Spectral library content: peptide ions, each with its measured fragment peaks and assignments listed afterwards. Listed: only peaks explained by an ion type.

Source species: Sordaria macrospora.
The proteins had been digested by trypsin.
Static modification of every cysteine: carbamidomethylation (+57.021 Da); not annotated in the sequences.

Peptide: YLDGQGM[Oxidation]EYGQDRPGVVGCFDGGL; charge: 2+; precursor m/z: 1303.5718
<pre>
  (218.059; 137) <int(GC)>
  (249.160; 313) <a2>
  (277.155; 167) <b2>
  (301.115; 130) <int(DGQ)>
  (392.182; 123) <b3>
  (464.178; 89) <int(YGQD)>
  (480.155; 140) <int(GCFD)>
  (508.240; 160) <y5>
  (577.267; 116) <b5>
  (668.271; 105) <y6>
  (707.279; 107) <y7-H2O>
  (725.293; 226) <y7>
  (824.360; 248) <y8>
  (1077.504; 549) <y11>
  (1233.597; 429) <y12>
  (1348.627; 320) <y13>
  (1465.642; 142) <b13-CH4SO>
  (1476.691; 177) <y14>
  (1529.635; 200) <b13>
  (1533.712; 999) <y15>
  (1696.777; 455) <y16>
  (1782.783; 113) <b16>
  (1808.802; 100) <y17-NH3>
  (1881.841; 235) <b17>
  (1965.868; 293) <y19-CH4SO>
  (1972.848; 81) <y18>
  (2029.886; 387) <y19>
</pre>
Match confidence: 0.99

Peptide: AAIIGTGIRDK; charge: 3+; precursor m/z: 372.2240
<pre>
  (84.081; 84) <imm. K-NH3>
  (86.097; 999) <imm. L/I>
  (115.087; 262) <a2>
  (129.102; 99) <y1-H2O>
  (130.086; 82) <y1-NH3>
  (143.082; 153) <b2>
  (147.113; 115) <y1>
  (157.133; 124) <int(AI-CO)>
  (185.128; 50) <int(AI)>
  (199.181; 253) <int(II-CO)>
  (227.175; 51) <int(II)>
  (336.195; 40) <y6-H2O^2>
  (345.201; 37) <y6^2>
  (364.707; 38) <y7-H2O^2>
  (421.246; 45) <y8-H2O^2>
  (588.347; 157) <y5>
  (689.393; 97) <y6>
  (728.405; 67) <y7-H2O>
  (746.415; 582) <y7>
  (859.499; 243) <y8>
</pre>
Match confidence: 0.99

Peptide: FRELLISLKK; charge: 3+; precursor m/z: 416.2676
<pre>
  (120.081; 61) <imm. F>
  (129.102; 635) <y1-H2O>
  (130.086; 43) <y1-NH3>
  (147.113; 90) <y1>
  (173.128; 204) <int(IS-CO)>
  (183.112; 27) <int(IS-H2O)>
  (201.123; 205) <int(IS)>
  (238.165; 50) <y4^2>
  (242.186; 83) <int(LK)>
  (257.198; 51) <y2-H2O>
  (275.207; 205) <y2>
  (287.150; 38) <b2-NH3>
  (294.707; 35) <y5^2>
  (304.175; 45) <b2>
  (329.218; 34) <int(SLK)>
  (388.291; 80) <y3>
  (405.227; 38) <a3>
  (433.218; 225) <b3>
  (475.323; 699) <y4>
  (546.303; 710) <b4>
  (588.408; 302) <y5>
  (659.387; 999) <b5>
  (772.467; 55) <b6>
</pre>
Match confidence: 0.99

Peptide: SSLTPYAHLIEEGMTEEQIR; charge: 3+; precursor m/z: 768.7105
<pre>
  (175.071; 222) <b2>
  (175.119; 192) <y1>
  (187.144; 136) <int(LT-CO)>
  (215.139; 270) <int(LT)>
  (270.145; 684) <b3-H2O>
  (288.157; 181) <b3>
  (371.194; 173) <b4-H2O>
  (389.203; 415) <b4>
  (416.262; 169) <y3>
  (469.219; 271) <int(PYAH)>
  (545.303; 414) <y4>
  (582.303; 483) <int(PYAHL)>
  (674.345; 475) <y5>
  (695.387; 288) <int(PYAHLI)>
  (775.393; 999) <y6>
  (906.435; 299) <y7>
  (958.472; 188) <y16^2>
  (963.454; 862) <y8>
  (1092.502; 623) <y9>
  (1203.527; 133) <y10-H2O>
  (1221.542; 947) <y10>
  (1334.623; 965) <y11>
  (1447.708; 545) <y12>
  (1584.763; 291) <y13>
  (1897.904; 213) <y16-H2O>
</pre>
Match confidence: 0.99